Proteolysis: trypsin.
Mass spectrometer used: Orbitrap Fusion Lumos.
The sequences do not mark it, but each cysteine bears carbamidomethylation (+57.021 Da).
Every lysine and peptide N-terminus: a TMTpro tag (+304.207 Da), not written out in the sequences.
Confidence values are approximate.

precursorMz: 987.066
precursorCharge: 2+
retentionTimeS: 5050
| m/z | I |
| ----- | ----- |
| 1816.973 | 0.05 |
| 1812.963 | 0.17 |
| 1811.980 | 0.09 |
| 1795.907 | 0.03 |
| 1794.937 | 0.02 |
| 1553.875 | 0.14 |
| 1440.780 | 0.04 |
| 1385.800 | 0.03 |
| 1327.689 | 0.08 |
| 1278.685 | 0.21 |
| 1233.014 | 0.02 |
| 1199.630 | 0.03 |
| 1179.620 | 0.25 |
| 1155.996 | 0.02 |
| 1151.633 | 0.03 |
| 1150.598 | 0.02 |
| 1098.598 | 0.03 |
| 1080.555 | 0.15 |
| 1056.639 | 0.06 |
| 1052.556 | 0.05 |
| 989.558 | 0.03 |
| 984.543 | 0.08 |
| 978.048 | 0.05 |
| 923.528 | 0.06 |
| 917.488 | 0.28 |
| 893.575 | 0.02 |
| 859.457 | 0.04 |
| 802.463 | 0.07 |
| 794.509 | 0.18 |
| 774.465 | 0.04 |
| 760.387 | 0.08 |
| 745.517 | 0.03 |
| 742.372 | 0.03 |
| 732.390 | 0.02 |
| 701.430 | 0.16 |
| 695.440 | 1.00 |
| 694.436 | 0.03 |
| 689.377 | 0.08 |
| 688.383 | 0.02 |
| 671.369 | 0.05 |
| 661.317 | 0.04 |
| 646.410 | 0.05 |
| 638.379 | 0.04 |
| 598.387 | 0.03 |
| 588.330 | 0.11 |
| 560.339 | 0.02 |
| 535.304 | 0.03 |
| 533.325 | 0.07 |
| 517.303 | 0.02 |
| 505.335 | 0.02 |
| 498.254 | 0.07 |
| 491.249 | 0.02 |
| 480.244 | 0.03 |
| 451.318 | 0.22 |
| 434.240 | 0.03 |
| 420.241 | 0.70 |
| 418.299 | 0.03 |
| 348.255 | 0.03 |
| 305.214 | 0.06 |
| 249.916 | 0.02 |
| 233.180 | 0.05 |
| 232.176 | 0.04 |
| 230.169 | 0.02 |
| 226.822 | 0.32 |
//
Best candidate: DPATLDYVVPFK - almost certain, 99%
Calculated mass: 1972.1167 Da; Matched intensity: 65%; Bond coverage: 10 of 11; Residues whose order the peaks leave open: P2-A3
Ions assigned:
y3+ 695.440
b1+ 420.241
b6+ 917.488
b8+ 1179.620
y1+ 451.318
b9+ 1278.685
y4+ 794.509
b7+ 1080.555
y11+ 1553.875
b3+ 588.330
b4+ 689.377
internal PATLD 498.254
b5+ 802.463
intact tag 305.214
y6+ 1056.639
b4-H2O+ 671.369
a7+ 1052.556
a5+ 774.465
internal PATLDY 661.317
y2+ 598.387
y9+ 1385.800
y5+ 893.575
internal LDYV 491.249
a3+ 560.339